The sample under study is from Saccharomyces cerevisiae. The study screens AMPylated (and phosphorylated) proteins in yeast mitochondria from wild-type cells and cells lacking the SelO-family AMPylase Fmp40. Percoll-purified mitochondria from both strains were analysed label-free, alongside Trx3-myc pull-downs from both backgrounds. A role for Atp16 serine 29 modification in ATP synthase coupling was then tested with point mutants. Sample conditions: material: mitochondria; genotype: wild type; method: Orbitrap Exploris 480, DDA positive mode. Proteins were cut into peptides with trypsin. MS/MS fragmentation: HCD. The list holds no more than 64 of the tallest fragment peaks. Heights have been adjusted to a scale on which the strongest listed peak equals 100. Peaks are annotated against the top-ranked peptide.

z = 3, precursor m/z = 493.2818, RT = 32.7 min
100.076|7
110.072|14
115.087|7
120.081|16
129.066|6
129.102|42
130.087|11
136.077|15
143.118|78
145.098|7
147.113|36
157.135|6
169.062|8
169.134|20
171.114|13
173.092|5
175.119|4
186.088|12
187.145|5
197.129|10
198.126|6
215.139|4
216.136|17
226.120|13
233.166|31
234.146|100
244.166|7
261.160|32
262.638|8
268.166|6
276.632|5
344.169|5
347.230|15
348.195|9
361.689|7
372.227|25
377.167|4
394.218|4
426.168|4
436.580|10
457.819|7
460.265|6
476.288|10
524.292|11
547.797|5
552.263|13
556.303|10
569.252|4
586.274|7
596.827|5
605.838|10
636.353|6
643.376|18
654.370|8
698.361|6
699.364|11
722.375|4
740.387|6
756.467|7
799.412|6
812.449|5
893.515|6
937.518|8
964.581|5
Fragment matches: 147.113 = y1 +K | 372.227 = y3 +PQ | 643.376 = y6 +GLT | 756.467 = y7 +I | 893.515 = y8 +H | 556.303 = y10²⁺ +M(ox)A | 605.838 = y11²⁺ +V | 654.370 = y12²⁺ +P | 436.580 = y12³⁺ | 171.114 = b2 +GI | 268.166 = b3 +P | 722.375 = b7 | 361.689 = b7²⁺ | 129.102 = y1-H2O | 130.087 = y1-NH3 | 547.797 = y10-NH3²⁺ | 596.827 = y11-H2O²⁺ | 143.118 = a2 | 344.169 = int(PVM(ox)) | 552.263 = int(PVM(ox)AH) | 110.072 = immonium H
Matches:
1) GIPVM(ox)AHIGLTPQK, probability 0.99
Elemental formula: C66H112N18O18S | Error: +7.6 ppm | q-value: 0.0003 | Protein: 3-methyl-2-oxobutanoate hydroxymethyltransferase (ECM31, P38122) | Location: 160-173 | Species: Saccharomyces cerevisiae | Neutral mass: 1476.824 Da | Order taken from the database: G1-I2, M5-A6, G9-T11, P12-Q13